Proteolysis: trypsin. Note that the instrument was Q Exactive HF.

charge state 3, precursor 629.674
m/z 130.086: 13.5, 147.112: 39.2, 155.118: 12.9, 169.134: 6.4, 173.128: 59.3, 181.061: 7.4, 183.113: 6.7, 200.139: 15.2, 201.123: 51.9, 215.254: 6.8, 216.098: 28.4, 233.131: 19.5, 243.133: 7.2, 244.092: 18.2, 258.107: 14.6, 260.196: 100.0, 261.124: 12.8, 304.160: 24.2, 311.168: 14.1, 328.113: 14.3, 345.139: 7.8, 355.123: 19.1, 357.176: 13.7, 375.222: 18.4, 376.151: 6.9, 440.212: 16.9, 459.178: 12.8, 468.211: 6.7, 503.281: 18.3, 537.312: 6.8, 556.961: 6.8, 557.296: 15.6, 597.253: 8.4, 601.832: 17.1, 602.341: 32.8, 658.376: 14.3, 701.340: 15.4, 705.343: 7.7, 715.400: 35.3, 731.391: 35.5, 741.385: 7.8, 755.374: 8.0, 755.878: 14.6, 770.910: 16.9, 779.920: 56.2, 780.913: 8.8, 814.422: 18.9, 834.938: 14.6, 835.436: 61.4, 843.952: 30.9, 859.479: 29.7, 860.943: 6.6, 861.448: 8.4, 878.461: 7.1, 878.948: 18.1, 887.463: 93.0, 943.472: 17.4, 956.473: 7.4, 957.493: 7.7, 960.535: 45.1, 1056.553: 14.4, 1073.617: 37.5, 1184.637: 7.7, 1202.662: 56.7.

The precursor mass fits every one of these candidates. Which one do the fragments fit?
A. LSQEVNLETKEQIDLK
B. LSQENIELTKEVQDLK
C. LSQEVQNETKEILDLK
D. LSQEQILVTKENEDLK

(B)

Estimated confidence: very strong, 99%
Annotation: [(130.09, "y1-NH3"), (147.11, "y1"), (173.13, "a2"), (183.11, "b2-H2O"), (201.12, "b2"), (216.10, "int SQ"), (243.13, "int IE"), (244.09, "int EN"), (258.11, "int QE"), (260.20, "y2"), (311.17, "b3-H2O"), (345.14, "int SQE"), (357.18, "int ENI"), (375.22, "y3"), (440.21, "b4-H2O"), (503.28, "y4"), (537.31, "y9++"), (601.83, "y10++"), (658.38, "y11++"), (715.40, "y12++"), (731.39, "y6"), (770.91, "y13-H2O++"), (779.92, "y13++"), (834.94, "y14-H2O++"), (835.44, "y14-NH3++"), (843.95, "y14++"), (859.48, "y7"), (878.46, "y15-H2O++"), (878.95, "y15-NH3++"), (887.46, "y15++"), (960.54, "y8"), (1073.62, "y9"), (1202.66, "y10")]